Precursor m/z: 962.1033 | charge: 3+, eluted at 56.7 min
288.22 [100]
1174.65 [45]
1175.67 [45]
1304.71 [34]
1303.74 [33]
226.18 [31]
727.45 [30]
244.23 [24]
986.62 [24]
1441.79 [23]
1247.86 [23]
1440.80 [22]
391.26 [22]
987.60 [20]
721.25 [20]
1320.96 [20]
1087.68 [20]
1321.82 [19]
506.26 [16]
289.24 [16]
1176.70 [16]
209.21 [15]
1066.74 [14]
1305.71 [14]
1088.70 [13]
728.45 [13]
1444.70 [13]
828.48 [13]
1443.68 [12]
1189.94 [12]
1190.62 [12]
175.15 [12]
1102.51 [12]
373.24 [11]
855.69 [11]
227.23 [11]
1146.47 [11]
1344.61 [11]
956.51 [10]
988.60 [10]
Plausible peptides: unidentified

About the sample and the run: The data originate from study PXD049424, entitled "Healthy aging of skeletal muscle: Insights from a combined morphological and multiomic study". The sample was sourced from Homo sapiens. The sample: material: skeletal muscle biopsy; clinical group: healthy (no neuromuscular disorder); extract: whole tissue protein lysate, tryptic digest. The peptides come from proteins digested with trypsin. Run on Orbitrap Fusion Lumos, fragmented with HCD. MS2 resolution: low (0.5 m/z tolerance).